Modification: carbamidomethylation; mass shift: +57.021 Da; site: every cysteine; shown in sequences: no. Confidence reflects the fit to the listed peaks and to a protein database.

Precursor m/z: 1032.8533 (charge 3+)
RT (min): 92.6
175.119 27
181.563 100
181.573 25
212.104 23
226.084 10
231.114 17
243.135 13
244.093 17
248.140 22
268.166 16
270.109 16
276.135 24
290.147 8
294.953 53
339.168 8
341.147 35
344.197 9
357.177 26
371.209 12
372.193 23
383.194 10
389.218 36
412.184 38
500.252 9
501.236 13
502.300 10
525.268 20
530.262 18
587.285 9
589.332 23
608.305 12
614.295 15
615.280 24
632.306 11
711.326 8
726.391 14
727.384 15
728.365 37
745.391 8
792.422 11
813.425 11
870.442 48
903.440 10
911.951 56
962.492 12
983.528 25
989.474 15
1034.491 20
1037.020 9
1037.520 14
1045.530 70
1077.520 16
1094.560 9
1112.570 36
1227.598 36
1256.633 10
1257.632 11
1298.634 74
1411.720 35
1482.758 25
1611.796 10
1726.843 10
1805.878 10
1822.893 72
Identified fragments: 175.119 = y1+ +R; 290.147 = y2+ +D; 502.300 = y4+ +LV; 589.332 = y5+ +S; 726.391 = y6+ +H; 813.425 = y7+ +S; 870.442 = y8+ +G; 983.528 = y9+ +L; 1112.570 = y10+ +E; 1227.598 = y11+ +D; 1298.634 = y12+ +A; 1411.720 = y13+ +I; 1482.758 = y14+ +A; 1611.796 = y15+ +E; 1822.893 = y17+ +PN; 911.951 = y17++; 1045.530 = y20++ +PGL; 276.135 = b2+ +QF; 389.218 = b3+ +L; 632.306 = b5+ +EN; 745.391 = b6+ +I; 1094.560 = y10-H2O+; 1805.878 = y17-NH3+; 903.440 = y17-NH3++; 1037.020 = y20-NH3++; 371.209 = b3-H2O+; 372.193 = b3-NH3+; 500.252 = b4-H2O+; 501.236 = b4-NH3+; 615.280 = b5-NH3+; 727.384 = b6-H2O+; 728.365 = b6-NH3+; 989.474 = b8-H2O+; 1256.633 = b11-H2O+; 248.140 = a2+; 212.104 = internal PN; 226.084 = internal EN-H2O; 243.135 = internal LE; 244.093 = internal EN; 268.166 = internal PGL; 270.109 = internal DPG; 339.168 = internal LEN-H2O; 341.147 = internal PNE; 357.177 = internal LEN; 383.194 = internal DPGL; 412.184 = internal PNEA; 525.268 = internal PNEAI; 608.305 = internal PGLPNE; 1037.520 = y20-NH3++ 13C; 1257.632 = b11-H2O+ 13C
Top hit: QFLENIFDPGLPNEAIADELGSHSLVDR (confidence 0.98)
PTMs: none
Calculated monoisotopic mass: 3095.5200 Da
Bonds covered: 20 of 27
Species: Saccharomyces cerevisiae
Neutral mass: 3095.538 Da
Order taken from the database: Q1-F2, E4-N5, F7-D8, P9-L11, P12-N13, L25-V26

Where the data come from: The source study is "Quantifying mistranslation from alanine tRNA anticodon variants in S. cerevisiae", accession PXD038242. The material is from Saccharomyces cerevisiae. Experimental condition: material: cells; medium: medium lacking leucine and uracil. Protease: trypsin. Spectra were recorded on Orbitrap Eclipse using HCD fragmentation.